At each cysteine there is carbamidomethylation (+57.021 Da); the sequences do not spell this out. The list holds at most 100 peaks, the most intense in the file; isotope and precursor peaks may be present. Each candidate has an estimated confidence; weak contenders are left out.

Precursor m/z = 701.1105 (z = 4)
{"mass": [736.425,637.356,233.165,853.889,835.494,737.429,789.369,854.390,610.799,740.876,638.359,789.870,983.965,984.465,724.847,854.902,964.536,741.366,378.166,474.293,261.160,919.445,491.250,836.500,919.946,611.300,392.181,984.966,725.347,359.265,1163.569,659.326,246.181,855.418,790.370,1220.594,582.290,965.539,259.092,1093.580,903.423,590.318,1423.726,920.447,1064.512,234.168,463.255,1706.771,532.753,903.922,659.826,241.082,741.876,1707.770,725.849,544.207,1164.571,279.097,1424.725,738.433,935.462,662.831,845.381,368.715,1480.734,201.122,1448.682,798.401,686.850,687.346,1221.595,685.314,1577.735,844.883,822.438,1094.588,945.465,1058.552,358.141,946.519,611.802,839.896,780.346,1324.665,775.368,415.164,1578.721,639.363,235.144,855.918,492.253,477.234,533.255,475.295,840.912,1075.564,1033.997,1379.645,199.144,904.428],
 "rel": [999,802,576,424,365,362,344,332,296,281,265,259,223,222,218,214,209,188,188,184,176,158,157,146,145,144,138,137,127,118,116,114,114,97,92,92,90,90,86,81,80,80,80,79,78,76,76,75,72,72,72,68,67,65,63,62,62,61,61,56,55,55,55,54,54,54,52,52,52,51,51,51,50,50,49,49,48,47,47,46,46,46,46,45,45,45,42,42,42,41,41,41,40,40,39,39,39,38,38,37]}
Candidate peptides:
1) FIPTEKNDIHEVGPMEEVVYDLVK [0.99]
Precursor error: +4.8 ppm | Explained intensity: 61% | Bond coverage: 15 of 23 | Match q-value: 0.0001
Peak identities: 736.425 = y6; 637.356 = y5; 233.165 = a2; 835.494 = y7; 737.429 = y6 isotope; 740.876 = b13 2+; 638.359 = y5 isotope; 983.965 = b17 2+; 984.465 = b17 2+ isotope; 964.536 = y8; 378.166 = int VYD; 474.293 = y4; 261.160 = b2; 919.445 = b16 2+; 491.250 = int EVVY; 836.500 = y7 isotope; 919.946 = b16 2+ isotope; 392.181 = int YDL; 984.966 = b17 2+ 2nd isotope; 359.265 = y3; 1163.569 = y20-NH3 2+; 246.181 = y2; 965.539 = y8 isotope; 259.092 = int EE; 1093.580 = y9; 1423.726 = b12; 920.447 = b16 2+ 2nd isotope; 234.168 = a2 isotope; 241.082 = int EE-H2O; 279.097 = int YD; 1424.725 = b12 isotope; 738.433 = y6 2nd isotope; 662.831 = b11 2+; 368.715 = y6 2+; 1480.734 = b13; 685.314 = int PTEKND; 1094.588 = y9 isotope; 945.465 = b8; 1058.552 = b9; 358.141 = int PME; 946.519 = y8-H2O; 611.802 = y21 4+; 1324.665 = b11; 415.164 = int GPME; 639.363 = y5 2nd isotope; 492.253 = int EVVY isotope; 477.234 = int VVYD; 475.295 = y4 isotope; 1075.564 = y9-H2O; 199.144 = int VV

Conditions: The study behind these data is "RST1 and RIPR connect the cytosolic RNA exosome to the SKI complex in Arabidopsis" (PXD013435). The biological material was derived from Arabidopsis thaliana. The sample: strain: Col-0; material: flower buds. The enzyme used for digestion was trypsin. The mass spectrometer was Q Exactive.